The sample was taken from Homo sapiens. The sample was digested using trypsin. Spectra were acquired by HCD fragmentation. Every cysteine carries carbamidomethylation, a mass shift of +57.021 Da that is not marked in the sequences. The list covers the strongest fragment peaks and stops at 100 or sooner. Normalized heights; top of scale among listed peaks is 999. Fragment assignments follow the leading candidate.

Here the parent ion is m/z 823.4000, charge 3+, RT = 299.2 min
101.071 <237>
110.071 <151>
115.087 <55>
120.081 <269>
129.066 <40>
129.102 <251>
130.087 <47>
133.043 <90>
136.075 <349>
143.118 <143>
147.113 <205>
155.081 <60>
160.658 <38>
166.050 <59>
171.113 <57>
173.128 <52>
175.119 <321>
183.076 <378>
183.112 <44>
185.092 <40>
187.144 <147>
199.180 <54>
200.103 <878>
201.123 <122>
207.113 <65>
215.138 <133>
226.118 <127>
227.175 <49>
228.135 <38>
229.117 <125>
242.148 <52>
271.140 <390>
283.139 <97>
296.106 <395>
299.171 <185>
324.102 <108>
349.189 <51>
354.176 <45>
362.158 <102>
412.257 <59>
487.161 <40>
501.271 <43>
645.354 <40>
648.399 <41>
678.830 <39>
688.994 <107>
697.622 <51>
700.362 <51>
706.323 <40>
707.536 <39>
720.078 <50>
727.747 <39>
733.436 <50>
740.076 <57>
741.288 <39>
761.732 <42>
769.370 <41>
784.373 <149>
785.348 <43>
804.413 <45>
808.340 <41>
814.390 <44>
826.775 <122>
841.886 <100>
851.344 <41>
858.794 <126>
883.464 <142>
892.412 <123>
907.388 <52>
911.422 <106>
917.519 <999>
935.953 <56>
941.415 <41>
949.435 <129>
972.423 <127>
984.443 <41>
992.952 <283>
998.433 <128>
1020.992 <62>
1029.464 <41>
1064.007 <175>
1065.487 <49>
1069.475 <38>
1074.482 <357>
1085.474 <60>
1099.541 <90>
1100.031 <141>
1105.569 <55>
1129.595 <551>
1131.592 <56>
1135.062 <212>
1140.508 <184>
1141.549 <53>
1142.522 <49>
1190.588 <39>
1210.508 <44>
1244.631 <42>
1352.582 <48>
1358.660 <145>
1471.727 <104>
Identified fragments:
101.071  immonium Q
110.071  immonium H
120.081  immonium F
133.043  immonium C(cam)
175.119  y1
183.076  b2-17
200.103  b2
271.140  b3
299.171  internal-GQL
412.257  internal-GQLL
733.436  y6
917.519  y8
1064.007  y19^2
1065.487  b21-17^2
1099.541  y20^2
1129.595  y10
1135.062  y21^2
1190.588  y22-17^2
1244.631  y11
1358.660  y12
1471.727  y13
Possible identities:
#1 AQAASGICTHLNDPDPSGQLLFR	very likely, 90%
Mods: only the fixed ones
Elemental formula: C105H166N32O35S
Explained intensity: 43%
Species: Homo sapiens
Precursor neutral mass: 2467.178 Da
Residues the ladder does not order: A1-Q2, S5-H10, P14-D15, P16-S17, G18-F22